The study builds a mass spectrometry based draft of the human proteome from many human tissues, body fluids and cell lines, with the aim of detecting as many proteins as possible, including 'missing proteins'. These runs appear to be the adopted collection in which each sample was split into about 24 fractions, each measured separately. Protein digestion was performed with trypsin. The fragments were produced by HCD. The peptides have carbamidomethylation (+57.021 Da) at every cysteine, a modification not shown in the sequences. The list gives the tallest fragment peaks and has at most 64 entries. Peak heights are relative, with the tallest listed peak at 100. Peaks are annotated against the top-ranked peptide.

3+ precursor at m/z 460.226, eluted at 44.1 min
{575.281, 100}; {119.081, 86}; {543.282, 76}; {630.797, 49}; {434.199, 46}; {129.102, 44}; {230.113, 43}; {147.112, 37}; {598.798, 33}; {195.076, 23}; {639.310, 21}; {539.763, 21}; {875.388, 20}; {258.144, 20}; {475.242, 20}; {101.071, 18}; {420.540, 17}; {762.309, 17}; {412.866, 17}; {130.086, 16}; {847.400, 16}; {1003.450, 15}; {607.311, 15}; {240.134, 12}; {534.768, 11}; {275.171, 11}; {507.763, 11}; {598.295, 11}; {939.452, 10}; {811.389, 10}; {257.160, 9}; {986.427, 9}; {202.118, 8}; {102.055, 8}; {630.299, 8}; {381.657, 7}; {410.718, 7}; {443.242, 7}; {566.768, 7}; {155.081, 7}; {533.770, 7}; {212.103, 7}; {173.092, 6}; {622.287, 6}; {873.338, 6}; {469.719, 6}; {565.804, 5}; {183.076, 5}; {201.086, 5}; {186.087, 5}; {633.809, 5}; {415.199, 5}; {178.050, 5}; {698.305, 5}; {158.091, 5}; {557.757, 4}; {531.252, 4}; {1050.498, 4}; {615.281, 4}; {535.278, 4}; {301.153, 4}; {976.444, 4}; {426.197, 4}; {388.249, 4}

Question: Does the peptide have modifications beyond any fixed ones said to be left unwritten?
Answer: Yes, list oxidation on M8.

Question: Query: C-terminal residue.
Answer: Lysine [K].

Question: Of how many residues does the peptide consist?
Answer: Peptide length = 11 residues.

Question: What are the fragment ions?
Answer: y1 (147.11), y2 (275.17), y6++ (410.72), y7++ (475.24), y8++ (539.76), y9++ (575.28), y10++ (639.31), b2 (230.11), b3 (301.15), y1-H2O (129.10), y1-NH3 (130.09), y2-H2O (257.16), y2-NH3 (258.14), y7-CH4SO++ (443.24), y8-CH4SO++ (507.76), y8-NH3++ (531.25), y9-CH4SO++ (543.28), y9-NH3++ (566.77), y10-CH4SO++ (607.31), y10-H2O++ (630.30), y10-NH3++ (630.80), b2-H2O (212.10), b6-NH3 (698.31), a2 (202.12), Imm-Q (101.07), Imm-E (102.06)

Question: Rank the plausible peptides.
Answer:
  TQAEEREM(ox)IQK (0.99)

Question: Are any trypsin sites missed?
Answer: Number missed: 1, directly after R6.

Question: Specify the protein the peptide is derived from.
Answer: AP-1 complex subunit gamma-1 (AP1G1, O43747), residues 19 to 29.